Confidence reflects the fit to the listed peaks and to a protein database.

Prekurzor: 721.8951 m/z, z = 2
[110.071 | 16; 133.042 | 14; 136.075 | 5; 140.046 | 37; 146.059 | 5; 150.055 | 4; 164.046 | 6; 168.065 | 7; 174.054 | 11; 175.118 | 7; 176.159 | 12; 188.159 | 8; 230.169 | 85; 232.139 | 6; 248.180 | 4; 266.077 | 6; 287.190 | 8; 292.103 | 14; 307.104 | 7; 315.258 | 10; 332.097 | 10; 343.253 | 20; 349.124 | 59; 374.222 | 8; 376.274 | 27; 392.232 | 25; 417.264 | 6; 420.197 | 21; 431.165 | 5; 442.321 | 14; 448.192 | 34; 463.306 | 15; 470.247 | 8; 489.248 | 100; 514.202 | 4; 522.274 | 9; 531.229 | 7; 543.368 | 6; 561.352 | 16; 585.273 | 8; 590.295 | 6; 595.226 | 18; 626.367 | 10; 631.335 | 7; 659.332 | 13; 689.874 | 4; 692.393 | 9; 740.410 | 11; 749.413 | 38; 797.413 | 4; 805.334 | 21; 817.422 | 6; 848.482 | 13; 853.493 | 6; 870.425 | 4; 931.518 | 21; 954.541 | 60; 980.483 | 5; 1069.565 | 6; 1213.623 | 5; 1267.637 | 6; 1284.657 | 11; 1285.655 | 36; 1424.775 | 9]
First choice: (+229.16)-GSDTLNYSK(+229.16) - 0.99
Formula: C57[13C]8H105N13[15N]2O21; Mass error: -4.3 ppm; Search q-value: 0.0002; Source protein: Class II aldolase/adducin N-terminal domain-containing protein (NEMVEDRAFT_v1g99928, A7S0I1); Taxon: Nematostella vectensis; Precursor neutral mass: 1441.776 Da
Ions assigned:
136.075 → imm. Y
230.169 → intact tag
287.190 → b1
374.222 → b2
376.274 → y1
463.306 → y2
489.248 → b3
590.295 → b4
626.367 → y3
740.410 → y4
817.422 → b6
853.493 → y5
954.541 → y6
980.483 → b7
1069.565 → y7

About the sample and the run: The sample material stems from Nematostella vectensis. Digestion: trypsin. MS instrument: Q Exactive.